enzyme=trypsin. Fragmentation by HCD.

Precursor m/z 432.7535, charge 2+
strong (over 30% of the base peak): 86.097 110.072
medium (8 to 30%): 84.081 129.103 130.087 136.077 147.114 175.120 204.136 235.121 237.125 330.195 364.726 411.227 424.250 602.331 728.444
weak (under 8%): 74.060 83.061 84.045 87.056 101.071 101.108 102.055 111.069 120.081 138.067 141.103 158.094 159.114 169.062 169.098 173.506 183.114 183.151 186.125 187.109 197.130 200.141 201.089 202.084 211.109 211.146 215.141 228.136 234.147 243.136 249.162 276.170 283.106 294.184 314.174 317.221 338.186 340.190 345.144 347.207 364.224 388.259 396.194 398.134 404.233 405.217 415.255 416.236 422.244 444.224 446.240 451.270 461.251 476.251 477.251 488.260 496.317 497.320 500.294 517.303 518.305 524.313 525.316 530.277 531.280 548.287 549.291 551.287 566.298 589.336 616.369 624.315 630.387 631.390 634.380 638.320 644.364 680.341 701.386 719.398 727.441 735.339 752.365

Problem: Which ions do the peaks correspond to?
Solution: 147.11: y1, 204.14: y2, 317.22: y3, 388.26: y4, 517.30: y5, 630.39: y6, 727.44: y7, 364.22: y7²⁺, 235.12: b2, 477.25: b4, 548.29: b5, 129.10: y1-H2O, 130.09: y1-NH3, 186.13: y2-H2O, 187.11: y2-NH3, 330.20: b3-H2O, 530.28: b5-H2O, 183.15: int. PL-CO, 201.09: int. EA, 211.15: int. PL, 215.14: int. LE-CO, 243.14: int. LE, 314.17: int. LEA, 340.19: int. PLE, 411.23: int. PLEA, 524.31: int. PLEAL, 84.05: immonium E-H2O, 84.08: immonium K-NH3, 86.10: immonium L/I, 101.11: immonium K, 102.06: immonium E, 110.07: immonium H

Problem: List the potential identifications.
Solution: HPLEALGK 99%